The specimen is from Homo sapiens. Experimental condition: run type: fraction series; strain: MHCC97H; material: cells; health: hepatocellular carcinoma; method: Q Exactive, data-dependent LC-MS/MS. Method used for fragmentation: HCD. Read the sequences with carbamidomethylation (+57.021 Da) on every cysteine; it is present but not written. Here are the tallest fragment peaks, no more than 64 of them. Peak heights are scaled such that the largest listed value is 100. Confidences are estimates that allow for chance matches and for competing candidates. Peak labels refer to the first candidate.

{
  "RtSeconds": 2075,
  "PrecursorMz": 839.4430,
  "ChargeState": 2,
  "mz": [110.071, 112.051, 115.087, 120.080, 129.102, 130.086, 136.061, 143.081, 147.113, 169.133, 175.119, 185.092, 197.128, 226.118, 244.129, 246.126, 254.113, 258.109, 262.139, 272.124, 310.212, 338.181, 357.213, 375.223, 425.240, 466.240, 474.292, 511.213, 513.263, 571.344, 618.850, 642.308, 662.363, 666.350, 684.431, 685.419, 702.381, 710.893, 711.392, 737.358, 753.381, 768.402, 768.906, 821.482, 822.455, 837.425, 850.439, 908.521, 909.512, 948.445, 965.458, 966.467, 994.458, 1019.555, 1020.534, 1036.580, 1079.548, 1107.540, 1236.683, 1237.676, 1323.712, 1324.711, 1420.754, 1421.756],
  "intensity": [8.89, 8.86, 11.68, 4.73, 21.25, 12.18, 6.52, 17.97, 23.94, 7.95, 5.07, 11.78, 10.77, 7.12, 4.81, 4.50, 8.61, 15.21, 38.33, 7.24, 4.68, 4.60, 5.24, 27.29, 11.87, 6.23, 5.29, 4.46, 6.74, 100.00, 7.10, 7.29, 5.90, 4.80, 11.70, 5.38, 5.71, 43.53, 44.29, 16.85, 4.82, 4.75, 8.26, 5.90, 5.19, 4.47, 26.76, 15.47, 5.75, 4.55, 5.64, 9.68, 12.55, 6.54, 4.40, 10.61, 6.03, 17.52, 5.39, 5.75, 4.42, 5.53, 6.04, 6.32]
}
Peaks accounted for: imm H (110.071), a2 (115.087), y1-18 (129.102), y1-17 (130.086), b2 (143.081), y1 (147.113), int PV-28 (169.133), int PS (185.092), int PV (197.128), y2-18 (244.129), int PSS-18 (254.113), b3 (258.109), y2 (262.139), int PSS (272.124), int IPV (310.212), int SHI (338.181), y3-18 (357.213), y3 (375.223), int PVLD (425.240), int LQSH (466.240), y4 (474.292), b6-18 (511.213), int PSSLQ (513.263), y5 (571.344), y11^2+ (618.850), b7 (642.308), y12^2+ (662.363), y6 (684.431), y13-17^2+ (702.381), y13^2+ (710.893), y13^2+ M+1 (711.392), y14^2+ (768.402), y14^2+ M+1 (768.906), y7 (821.482), y8 (908.521), a10 (966.467), b10 (994.458), y9-17 (1019.555), y9 (1036.580), a11 (1079.548), b11 (1107.540), y11 (1236.683), y11 M+1 (1237.676), y12 (1323.712), y12 M+1 (1324.711)
Peptide matches:
1. AADPSSLQSHIPVLDK (99%)
Chemical formula: C73H120N20O25
Theoretical neutral mass: 1676.8733 Da
Matched intensity: 82%
Organism: Homo sapiens
Observed mass: 1676.871 Da
Order not shown by the fragments: S6-L7